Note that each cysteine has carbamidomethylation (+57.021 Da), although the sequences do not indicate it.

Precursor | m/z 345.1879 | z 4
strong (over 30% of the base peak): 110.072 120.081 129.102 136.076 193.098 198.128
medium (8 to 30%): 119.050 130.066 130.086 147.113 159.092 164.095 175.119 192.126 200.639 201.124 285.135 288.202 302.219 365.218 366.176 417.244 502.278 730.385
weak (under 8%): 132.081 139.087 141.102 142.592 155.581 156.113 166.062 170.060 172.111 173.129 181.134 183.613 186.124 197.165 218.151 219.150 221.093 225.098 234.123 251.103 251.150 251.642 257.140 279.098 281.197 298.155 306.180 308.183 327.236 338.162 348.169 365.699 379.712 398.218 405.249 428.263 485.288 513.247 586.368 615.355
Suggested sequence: KWLGYDLHFAK
Reliability: 99%
Other possibilities: none close
Calculated mass: 1376.7241 Da
Share of listed intensity explained: 62%
Bonds covered: 8 of 10
From protein: Dolichyl-phosphate-mannose--protein mannosyltransferase (NCU09332, Q7SD53)
Protein positions: 764-774
Species: Neurospora crassa
Neutral mass: 1376.722 Da
Residues the ladder does not order: K1-L3
Assignments:
| m/z | ion |
|---|---|
| 136.076 | imm(Y) |
| 193.098 | internal GY-CO |
| 129.102 | y1-H2O |
| 120.081 | imm(F) |
| 110.072 | imm(H) |
| 366.176 | internal DLH |
| 285.135 | internal HF |
| 201.124 | y2-NH3 |
| 130.086 | y1-NH3 |
| 502.278 | y4 |
| 365.218 | y3 |
| 147.113 | y1 |
| 730.385 | y6 |
| 159.092 | imm(W) |
| 485.288 | b4 |
| 513.247 | internal DLHF |
| 251.150 | internal LH |
| 257.140 | internal HF-CO |
| 365.699 | y6^2+ |
| 308.183 | y5^2+ |
| 398.218 | internal LHF |
| 428.263 | b3 |
| 251.642 | y4^2+ |
| 298.155 | b2-NH3 |
| 279.098 | internal YD |
| 218.151 | y2 |
| 221.093 | internal GY |
| 615.355 | y5 |
| 251.103 | internal YD-CO |

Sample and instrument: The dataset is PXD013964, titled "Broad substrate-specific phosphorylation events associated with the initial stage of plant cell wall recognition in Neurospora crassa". Taxon: Neurospora crassa. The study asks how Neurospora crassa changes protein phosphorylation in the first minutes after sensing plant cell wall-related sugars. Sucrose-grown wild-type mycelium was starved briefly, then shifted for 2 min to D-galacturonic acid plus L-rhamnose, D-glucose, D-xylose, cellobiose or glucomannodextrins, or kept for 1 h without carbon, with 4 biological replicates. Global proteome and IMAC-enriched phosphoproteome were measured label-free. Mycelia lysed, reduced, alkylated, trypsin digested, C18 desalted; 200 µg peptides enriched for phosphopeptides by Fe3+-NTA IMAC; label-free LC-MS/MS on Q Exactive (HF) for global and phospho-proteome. Sample details: strain: FGSC 2489; genotype: wild type; medium: Vogel's salts, pre-grown on 2% sucrose; treatment: D-galacturonic acid + L-rhamnose; dose: 1 mM each; time: 2 minute. Proteolytic enzyme: trypsin.